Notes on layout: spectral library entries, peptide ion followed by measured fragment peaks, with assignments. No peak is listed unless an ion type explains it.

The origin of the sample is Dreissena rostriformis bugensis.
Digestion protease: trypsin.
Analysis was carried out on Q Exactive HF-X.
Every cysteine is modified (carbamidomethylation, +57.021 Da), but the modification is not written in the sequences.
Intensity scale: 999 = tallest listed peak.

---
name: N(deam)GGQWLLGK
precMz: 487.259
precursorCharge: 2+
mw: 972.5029
mz_array: [101.072, 115.050, 129.102, 130.087, 145.061, 147.112, 159.092, 173.056, 186.087, 186.124, 187.109, 204.135, 212.067, 230.077, 243.107, 272.176, 300.170, 317.219, 358.136, 372.167, 430.304, 485.253, 616.386, 657.298, 801.470, 858.483]
intensity_array: [81, 49, 375, 100, 230, 234, 171, 320, 131, 152, 76, 999, 138, 114, 52, 114, 128, 620, 83, 79, 278, 70, 335, 50, 98, 166]
label: ["imm. Q", "GG internal", "y1-H2O", "y1-NH3", "a2", "y1", "imm. W", "b2", "GQ internal", "y2-H2O", "y2-NH3", "y2", "b3-H2O", "b3", "GGQ internal", "WL-CO internal", "WL internal", "y3", "b4", "GQW internal", "y4", "GQWL internal", "y5", "b6", "y7", "y8"]
Assignment confidence: confident, 99%

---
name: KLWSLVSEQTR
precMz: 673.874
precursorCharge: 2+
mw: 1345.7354
mz_array: [159.092, 175.119, 242.187, 533.270, 620.301, 719.367, 832.455, 919.484, 1105.564, 1218.650]
intensity_array: [140, 624, 111, 129, 261, 329, 220, 659, 999, 341]
label: ["imm. W", "y1", "b2", "y4", "y5", "y6", "y7", "y8", "y9", "y10"]
Assignment confidence: confident, 99%